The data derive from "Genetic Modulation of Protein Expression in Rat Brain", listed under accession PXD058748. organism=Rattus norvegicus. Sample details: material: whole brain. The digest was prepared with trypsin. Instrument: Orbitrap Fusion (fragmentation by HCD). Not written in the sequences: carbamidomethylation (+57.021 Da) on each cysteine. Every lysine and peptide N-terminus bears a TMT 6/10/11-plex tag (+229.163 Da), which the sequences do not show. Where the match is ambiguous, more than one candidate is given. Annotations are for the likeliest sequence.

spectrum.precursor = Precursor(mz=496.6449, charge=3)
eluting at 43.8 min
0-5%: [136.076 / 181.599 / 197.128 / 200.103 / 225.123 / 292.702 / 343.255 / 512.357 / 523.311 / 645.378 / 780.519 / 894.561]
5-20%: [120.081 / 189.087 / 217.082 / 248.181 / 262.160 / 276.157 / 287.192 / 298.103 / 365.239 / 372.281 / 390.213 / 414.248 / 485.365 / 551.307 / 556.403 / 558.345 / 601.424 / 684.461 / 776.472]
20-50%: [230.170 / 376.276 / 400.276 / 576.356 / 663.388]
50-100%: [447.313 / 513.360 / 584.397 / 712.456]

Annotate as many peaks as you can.
| m/z | ion |
|---|---|
| 376.276 | y1 |
| 447.313 | y2 |
| 576.356 | y3 |
| 663.388 | y4 |
| 776.472 | y5 |
| 287.192 | b1 |
| 400.276 | b2 |
| 513.360 | b3 |
| 584.397 | b4 |
| 712.456 | b5 |
| 558.345 | y3-18 |
| 645.378 | y4-18 |
| 894.561 | b7-18 |
| 372.281 | a2 |
| 485.365 | a3 |
| 556.403 | a4 |
| 684.461 | a5 |
| 189.087 | internal SE-28 |
| 200.103 | internal AQ |
| 217.082 | internal SE |
| 230.170 | intact tag |

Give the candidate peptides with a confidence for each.
GLLAQLSEAK
Conf.: 99%
Runners-up: n/a

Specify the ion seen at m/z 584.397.
m/z 584.397 is labelled b4, which refers to the first 4 residues (GLLA), charge 1+.

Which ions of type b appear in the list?
b1, b2, b3, b4 and b5.